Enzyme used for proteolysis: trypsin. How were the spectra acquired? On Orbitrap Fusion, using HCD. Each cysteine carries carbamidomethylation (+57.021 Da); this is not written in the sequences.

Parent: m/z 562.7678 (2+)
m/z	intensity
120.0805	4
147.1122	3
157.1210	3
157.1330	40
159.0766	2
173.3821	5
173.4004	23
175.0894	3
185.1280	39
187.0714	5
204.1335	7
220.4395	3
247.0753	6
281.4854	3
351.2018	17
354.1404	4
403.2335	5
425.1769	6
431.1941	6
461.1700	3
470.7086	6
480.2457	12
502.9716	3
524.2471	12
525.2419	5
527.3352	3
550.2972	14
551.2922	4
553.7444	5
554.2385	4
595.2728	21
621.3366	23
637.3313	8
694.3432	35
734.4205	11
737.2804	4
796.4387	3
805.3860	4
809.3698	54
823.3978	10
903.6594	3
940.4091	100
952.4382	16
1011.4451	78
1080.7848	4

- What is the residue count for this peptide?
  Residues: 10.

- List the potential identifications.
    IAMDVDEFGK (prob. 0.99)

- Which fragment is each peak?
  147.1122 y1+ | 204.1335 y2+ | 351.2018 y3+ | 480.2457 y4+ | 595.2728 y5+ | 694.3432 y6+ | 809.3698 y7+ | 940.4091 y8+ | 470.7086 y8++ | 1011.4451 y9+ | 185.1280 b2+ | 431.1941 b4+ | 157.1330 a2+ | 247.0753 MD internal | 461.1700 MDVD internal | 120.0805 F immonium
Another precursor seems to contribute: TDHAVLGEEIAFQGAK/3 at m/z 562.62, with 354.1404 b3+ | 403.2335 y4+ | 425.1769 b4+ | 524.2471 b5+ | 550.2972 y5+ | 621.3366 y6+ | 637.3313 b6+ | 734.4205 y7+ | 823.3978 b8+ | 952.4382 b9+